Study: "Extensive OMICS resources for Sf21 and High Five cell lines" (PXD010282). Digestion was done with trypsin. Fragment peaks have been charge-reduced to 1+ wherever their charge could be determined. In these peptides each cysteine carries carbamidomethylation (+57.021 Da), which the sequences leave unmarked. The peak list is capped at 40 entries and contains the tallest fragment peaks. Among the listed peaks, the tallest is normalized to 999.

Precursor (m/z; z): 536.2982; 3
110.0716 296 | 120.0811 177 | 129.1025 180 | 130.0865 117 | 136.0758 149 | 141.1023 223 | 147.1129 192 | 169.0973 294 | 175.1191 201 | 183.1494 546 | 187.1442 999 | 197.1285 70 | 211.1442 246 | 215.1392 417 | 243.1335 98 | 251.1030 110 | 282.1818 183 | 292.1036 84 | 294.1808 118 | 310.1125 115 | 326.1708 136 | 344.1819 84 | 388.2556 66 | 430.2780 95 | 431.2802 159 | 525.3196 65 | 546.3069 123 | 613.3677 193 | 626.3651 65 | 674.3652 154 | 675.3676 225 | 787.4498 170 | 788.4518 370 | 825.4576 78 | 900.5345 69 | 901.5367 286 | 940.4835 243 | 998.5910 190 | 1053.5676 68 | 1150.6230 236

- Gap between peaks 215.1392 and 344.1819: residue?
  The gap comes to 129.0427. The residue that fits is glutamate (E), residue mass 129.0426.

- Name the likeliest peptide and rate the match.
  TIELPIDAQTHGLAK
Match probability: 99%
Other candidates: none close

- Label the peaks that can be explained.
  110.0716 = immonium H | 129.1025 = y1-H2O | 130.0865 = y1-NH3 | 147.1129 = y1 | 187.1442 = a2 | 197.1285 = b2-H2O | 215.1392 = b2 | 326.1708 = b3-H2O | 344.1819 = b3 | 388.2556 = y4 | 525.3196 = y5 | 626.3651 = y6 | 825.4576 = y8 | 940.4835 = y9 | 1053.5676 = y10 | 1150.6230 = y11

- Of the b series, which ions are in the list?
  b2 and b3.

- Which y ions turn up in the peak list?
  y1, y4, y5, y6, y8, y9, y10 and y11.